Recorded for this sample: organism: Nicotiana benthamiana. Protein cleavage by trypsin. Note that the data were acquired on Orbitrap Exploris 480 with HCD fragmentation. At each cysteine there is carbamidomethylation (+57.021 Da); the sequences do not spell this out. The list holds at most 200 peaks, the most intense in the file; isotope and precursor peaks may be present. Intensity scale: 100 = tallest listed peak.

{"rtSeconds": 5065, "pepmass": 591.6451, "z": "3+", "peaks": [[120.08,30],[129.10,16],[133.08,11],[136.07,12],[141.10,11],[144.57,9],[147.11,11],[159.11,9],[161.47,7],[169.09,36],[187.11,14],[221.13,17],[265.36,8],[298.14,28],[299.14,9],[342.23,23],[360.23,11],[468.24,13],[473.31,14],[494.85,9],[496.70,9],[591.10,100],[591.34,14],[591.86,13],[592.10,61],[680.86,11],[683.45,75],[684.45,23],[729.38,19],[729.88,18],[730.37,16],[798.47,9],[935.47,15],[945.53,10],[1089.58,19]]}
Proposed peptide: VSEPAEAGSFDPLIGRK
Probability correct: 99%
Monoisotopic mass: 1771.9105 Da
Intensity explained: 54%
Backbone bonds with an ion: 10 of 16
Observed mass: 1771.913 Da
Order not fixed by the main ion series: V1-S2, A5-A7, G8-S9, P12-L13, G15-R16
Matched peaks: y6 at 683.45; b2-H2O at 169.09; immonium F at 120.08; b3-H2O at 298.14; y6 isotope at 684.45; y6++ at 342.23; y14++ at 729.38; y10 at 1089.58; y14++ isotope at 729.88; y1-H2O at 129.10; y4 at 473.31; b2 at 187.11; y1 at 147.11; y3 at 360.23; y13++ at 680.86; y8 at 945.53; b3-H2O isotope at 299.14; a2 at 159.11; y7 at 798.47